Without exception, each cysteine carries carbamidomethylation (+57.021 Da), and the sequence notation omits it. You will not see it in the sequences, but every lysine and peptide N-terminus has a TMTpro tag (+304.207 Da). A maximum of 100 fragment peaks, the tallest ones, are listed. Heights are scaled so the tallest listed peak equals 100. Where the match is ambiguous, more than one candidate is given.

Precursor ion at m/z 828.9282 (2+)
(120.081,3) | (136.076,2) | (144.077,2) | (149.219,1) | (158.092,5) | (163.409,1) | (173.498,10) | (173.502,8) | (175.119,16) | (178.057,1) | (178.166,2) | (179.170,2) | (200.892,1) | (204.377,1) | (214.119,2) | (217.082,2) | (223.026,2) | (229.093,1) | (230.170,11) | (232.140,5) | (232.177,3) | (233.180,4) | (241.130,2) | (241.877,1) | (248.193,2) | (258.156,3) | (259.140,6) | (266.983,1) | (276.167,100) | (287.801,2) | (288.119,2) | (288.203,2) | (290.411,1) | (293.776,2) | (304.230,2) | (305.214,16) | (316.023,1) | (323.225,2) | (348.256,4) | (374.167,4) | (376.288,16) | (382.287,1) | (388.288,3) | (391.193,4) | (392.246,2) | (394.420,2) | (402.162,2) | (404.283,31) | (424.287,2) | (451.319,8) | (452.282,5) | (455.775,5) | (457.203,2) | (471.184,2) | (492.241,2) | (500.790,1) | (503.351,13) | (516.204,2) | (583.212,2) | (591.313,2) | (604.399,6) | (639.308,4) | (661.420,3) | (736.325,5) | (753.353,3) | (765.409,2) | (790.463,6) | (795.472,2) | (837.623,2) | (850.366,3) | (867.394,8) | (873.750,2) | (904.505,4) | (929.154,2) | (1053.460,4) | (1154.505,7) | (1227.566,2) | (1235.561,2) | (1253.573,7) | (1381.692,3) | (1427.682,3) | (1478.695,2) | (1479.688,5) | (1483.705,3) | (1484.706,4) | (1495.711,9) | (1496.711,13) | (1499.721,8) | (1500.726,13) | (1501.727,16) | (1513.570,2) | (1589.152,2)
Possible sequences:
- VVTGENNFTDTR, probability 0.99
Formula: C64[13C]7H114N18[15N]2O25 | Calculated mass: 1655.8440 Da | Error: -1.3 ppm | Backbone bonds with an ion: 11 of 11 | Source protein: Family with sequence similarity 193, member A (Fam193a, D3ZIG8) | Location: 464-475 | Taxon: Rattus norvegicus | Neutral mass: 1655.842 Da | Stretches of unproven order: none
Labelled peaks:
175.12  y1+
276.17  y2+
391.19  y3+
492.24  y4+
639.31  y5+
753.35  y6+
867.39  y7+
1053.46  y9+
1154.51  y10+
1253.57  y11+
404.28  b1+
503.35  b2+
604.40  b3+
661.42  b4+
790.46  b5+
904.51  b6+
1381.69  b10+
158.09  y1-NH3+
258.16  y2-H2O+
259.14  y2-NH3+
374.17  y3-NH3+
736.33  y6-NH3+
850.37  y7-NH3+
1235.56  y11-H2O+
376.29  a1+
217.08  TD internal
229.09  NN internal
288.12  TGE internal
402.16  TGEN internal
120.08  imm. F
305.21  whole tag

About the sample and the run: The sample under study is from Rattus norvegicus. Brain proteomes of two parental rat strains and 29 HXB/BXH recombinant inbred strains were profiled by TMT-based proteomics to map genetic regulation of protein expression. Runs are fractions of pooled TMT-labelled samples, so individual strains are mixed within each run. Sample conditions: material: whole brain. Proteins were cut into peptides with trypsin. These are HCD spectra acquired on Orbitrap Fusion.